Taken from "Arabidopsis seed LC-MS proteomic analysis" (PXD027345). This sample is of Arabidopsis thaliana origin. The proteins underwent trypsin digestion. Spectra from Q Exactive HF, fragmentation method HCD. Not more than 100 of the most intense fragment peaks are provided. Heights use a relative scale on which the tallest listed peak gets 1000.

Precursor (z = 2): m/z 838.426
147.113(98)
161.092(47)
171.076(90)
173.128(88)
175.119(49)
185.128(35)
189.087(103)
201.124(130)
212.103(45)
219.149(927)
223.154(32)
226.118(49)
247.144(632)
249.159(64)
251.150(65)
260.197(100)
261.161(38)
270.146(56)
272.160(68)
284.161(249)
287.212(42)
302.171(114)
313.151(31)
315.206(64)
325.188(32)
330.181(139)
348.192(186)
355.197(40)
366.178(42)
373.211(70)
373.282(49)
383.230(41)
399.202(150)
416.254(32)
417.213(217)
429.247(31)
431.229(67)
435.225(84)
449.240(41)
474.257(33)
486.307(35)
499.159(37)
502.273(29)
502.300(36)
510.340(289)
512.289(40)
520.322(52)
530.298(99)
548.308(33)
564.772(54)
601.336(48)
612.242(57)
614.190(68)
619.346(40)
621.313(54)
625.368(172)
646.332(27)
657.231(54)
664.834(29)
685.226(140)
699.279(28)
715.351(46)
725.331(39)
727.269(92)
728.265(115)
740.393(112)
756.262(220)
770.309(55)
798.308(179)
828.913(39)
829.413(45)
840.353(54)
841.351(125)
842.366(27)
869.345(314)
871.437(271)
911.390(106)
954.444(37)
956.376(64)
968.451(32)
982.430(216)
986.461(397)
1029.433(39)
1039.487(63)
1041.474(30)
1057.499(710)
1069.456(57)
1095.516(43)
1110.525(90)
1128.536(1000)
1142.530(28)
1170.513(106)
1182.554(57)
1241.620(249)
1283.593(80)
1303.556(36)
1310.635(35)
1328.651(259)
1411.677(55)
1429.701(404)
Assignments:
m/z 147.113: y1 +K
m/z 260.197: y2 +L
m/z 373.282: y3 +I
m/z 510.340: y4 +H
m/z 625.368: y5 +D
m/z 740.393: y6 +D
m/z 871.437: y7 +M
m/z 986.461: y8 +D
m/z 1057.499: y9 +A
m/z 1128.536: y10 +A
m/z 564.772: y10²⁺
m/z 1241.620: y11 +L
m/z 621.313: y11²⁺
m/z 1328.651: y12 +S
m/z 664.834: y12²⁺
m/z 1429.701: y13 +T
m/z 715.351: y13²⁺
m/z 247.144: b2 +FV
m/z 348.192: b3 +T
m/z 435.225: b4 +S
m/z 548.308: b5 +L
m/z 619.346: b6 +A
m/z 1303.556: b12
m/z 968.451: y8-H2O
m/z 1039.487: y9-H2O
m/z 1110.525: y10-H2O
m/z 1310.635: y12-H2O
m/z 1411.677: y13-H2O
m/z 330.181: b3-H2O
m/z 417.213: b4-H2O
m/z 530.298: b5-H2O
m/z 601.336: b6-H2O
m/z 219.149: a2
m/z 829.413: parent-H2O²⁺
m/z 161.092: int(TS-CO)
m/z 171.076: int(TS-H2O)
m/z 173.128: int(VT-CO)
m/z 185.128: int(LA)
m/z 189.087: int(TS)
m/z 201.124: int(VT)
m/z 223.154: int(HI-CO)
m/z 251.150: int(HI)
m/z 272.160: int(SLA)
m/z 284.161: int(TSL-H2O)
m/z 302.171: int(TSL)
m/z 366.178: int(DHI)
m/z 373.211: int(TSLA)
m/z 499.159: int(MDDH)
Putative IDs:
1. FVTSLAADMDDHILK	0.99
Mods: none | Calculated mass: 1674.8287 Da | Backbone bonds with an ion: 13 of 14 | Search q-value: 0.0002